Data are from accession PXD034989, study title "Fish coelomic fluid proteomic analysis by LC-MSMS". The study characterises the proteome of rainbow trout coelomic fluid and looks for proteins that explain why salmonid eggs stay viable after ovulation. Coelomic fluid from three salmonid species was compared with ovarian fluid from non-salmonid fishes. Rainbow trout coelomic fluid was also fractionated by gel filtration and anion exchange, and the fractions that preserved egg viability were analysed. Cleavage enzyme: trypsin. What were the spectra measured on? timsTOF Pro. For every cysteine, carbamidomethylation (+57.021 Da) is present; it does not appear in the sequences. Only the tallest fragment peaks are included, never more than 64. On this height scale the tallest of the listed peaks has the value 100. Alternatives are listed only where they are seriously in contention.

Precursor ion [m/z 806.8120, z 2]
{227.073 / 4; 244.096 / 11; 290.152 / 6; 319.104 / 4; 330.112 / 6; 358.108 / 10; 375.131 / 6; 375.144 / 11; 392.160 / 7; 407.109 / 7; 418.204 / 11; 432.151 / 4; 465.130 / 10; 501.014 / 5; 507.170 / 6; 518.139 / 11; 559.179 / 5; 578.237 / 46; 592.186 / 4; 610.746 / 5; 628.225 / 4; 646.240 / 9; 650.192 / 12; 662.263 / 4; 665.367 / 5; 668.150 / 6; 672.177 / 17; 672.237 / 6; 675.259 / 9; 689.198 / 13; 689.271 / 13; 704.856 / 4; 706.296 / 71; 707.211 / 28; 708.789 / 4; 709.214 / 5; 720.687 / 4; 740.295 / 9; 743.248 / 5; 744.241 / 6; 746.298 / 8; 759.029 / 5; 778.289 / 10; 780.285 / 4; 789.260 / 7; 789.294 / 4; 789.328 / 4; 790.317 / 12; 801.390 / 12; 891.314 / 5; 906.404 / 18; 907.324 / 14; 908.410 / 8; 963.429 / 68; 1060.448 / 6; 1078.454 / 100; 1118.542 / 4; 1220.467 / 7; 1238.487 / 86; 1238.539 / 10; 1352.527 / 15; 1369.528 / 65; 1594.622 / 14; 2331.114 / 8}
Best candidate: DQMCDGVTQCQDR (confidence 99%)
Molecular formula: C59H97N21O26S3
Calculated mass: 1611.6076 Da
Precursor mass error: +1.2 ppm
Intensity explained: 72%
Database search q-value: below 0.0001
Source protein: Very low-density lipoprotein receptor-like (lrp13, A0A8C9ZWA4)
Observed mass: 1611.609 Da
Residues whose order the peaks leave open: D1-Q2, V7-T8, Q11-R13
Interpreted peaks: 244.096 b2, 358.108 b3-NH3, 375.131 b3, 418.204 y3, 432.151 internal CDGV, 518.139 b4-NH3, 578.237 y4, 610.746 y10-H2O^2, 650.192 b5, 689.198 b6-H2O, 689.271 y5-NH3, 706.296 y5, 707.211 b6, 740.295 y12-H2O^2, 789.260 b7-NH3, 789.328 y6-H2O, 790.317 y6-NH3, 906.404 y7, 907.324 b8, 963.429 y8, 1060.448 y9-H2O, 1078.454 y9, 1220.467 y10-H2O, 1238.487 y10, 1352.527 y11-NH3, 1369.528 y11